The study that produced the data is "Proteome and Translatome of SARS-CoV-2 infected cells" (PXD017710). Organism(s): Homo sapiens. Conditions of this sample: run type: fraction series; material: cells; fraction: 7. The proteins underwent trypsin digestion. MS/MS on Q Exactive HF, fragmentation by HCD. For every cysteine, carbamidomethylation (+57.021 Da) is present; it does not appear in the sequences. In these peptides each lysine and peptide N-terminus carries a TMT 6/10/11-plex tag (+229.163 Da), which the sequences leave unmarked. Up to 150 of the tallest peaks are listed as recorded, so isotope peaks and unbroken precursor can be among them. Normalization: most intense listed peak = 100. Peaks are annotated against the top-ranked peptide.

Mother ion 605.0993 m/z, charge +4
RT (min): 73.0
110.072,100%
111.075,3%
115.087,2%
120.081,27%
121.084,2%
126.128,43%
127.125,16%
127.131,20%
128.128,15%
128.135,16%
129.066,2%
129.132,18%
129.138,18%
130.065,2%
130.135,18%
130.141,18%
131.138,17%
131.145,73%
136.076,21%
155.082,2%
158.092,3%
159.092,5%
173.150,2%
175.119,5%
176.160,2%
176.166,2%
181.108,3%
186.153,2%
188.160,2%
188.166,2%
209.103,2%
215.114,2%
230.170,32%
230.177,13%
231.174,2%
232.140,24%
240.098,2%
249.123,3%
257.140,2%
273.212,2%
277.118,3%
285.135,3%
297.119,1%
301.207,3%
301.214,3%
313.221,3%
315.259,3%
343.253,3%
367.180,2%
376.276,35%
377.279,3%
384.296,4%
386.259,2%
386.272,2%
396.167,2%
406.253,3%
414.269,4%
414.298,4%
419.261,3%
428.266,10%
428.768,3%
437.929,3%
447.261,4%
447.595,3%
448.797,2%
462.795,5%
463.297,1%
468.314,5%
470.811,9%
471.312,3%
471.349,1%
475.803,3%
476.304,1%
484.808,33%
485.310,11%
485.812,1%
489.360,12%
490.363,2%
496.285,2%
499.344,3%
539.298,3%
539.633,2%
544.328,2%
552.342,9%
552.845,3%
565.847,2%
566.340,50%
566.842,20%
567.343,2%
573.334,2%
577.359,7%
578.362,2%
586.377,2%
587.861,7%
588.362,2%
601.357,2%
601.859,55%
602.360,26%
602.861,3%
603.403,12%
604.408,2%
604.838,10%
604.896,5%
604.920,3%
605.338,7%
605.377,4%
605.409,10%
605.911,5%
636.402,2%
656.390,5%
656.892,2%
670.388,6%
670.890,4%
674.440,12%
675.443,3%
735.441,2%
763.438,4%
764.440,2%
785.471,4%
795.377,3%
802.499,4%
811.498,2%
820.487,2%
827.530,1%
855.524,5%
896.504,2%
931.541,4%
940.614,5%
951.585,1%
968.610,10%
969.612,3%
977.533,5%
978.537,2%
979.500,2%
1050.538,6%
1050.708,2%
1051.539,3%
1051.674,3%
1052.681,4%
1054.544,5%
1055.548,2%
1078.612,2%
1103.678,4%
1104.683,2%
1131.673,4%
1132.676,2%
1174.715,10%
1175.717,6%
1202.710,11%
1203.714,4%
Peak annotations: 110.072 immonium H; 111.075 immonium H 13C; 120.081 immonium F; 121.084 immonium F 13C; 126.128 reporter ion; 127.125 reporter ion; 127.131 reporter ion; 128.128 reporter ion; 128.135 reporter ion; 129.132 reporter ion; 129.138 reporter ion; 130.135 reporter ion; 130.141 reporter ion; 131.138 reporter ion; 131.145 reporter ion; 136.076 immonium Y; 181.108 internal AH-CO; 209.103 internal AH; 230.170 intact tag; 231.174 intact tag 13C; 249.123 internal FE-CO; 257.140 internal HF-CO; 277.118 internal FE; 285.135 internal HF; 376.276 y1; 377.279 y1 13C; 386.272 b1; 419.261 b6-H2O^2; 428.266 b6^2; 428.768 b6^2 13C; 447.261 b10^3; 447.595 b10^3 13C; 468.314 b2-NH3; 471.349 y2-H2O; 475.803 b7-H2O^2; 476.304 b7-H2O^2 13C; 484.808 b7^2; 485.310 b7^2 13C; 485.812 b7^2 13C2; 489.360 y2; 490.363 y2 13C; 496.285 b11^3; 539.298 b12^3; 539.633 b12^3 13C; 566.340 b8^2; 566.842 b8^2 13C; 567.343 b8^2 13C2; 586.377 y3-NH3; 601.859 b9^2; 602.360 b9^2 13C; 602.861 b9^2 13C2; 603.403 y3; 604.408 y3 13C; 636.402 b4-NH3; 670.388 b10^2; 670.890 b10^2 13C; 674.440 y4; 675.443 y4 13C; 785.471 y5-NH3; 802.499 y5; 827.530 a6; 855.524 b6; 931.541 y6; 940.614 a7; 951.585 b7-NH3; 968.610 b7; 969.612 b7 13C; 1078.612 y7; 1103.678 a8; 1104.683 a8 13C; 1131.673 b8; 1132.676 b8 13C; 1174.715 a9; 1175.717 a9 13C; 1202.710 b9; 1203.714 b9 13C
Call: RVPATTLYAHFEQANIK (prob. 0.99)
Mods: only the fixed ones
Formula: C105[13C]8H179N27[15N]2O29
Theoretical neutral mass: 2416.3633 Da
Matched intensity: 77%
Bond coverage: 12 of 16
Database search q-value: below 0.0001
Protein's organism: Homo sapiens
Order not fixed by the main ion series: V2-T6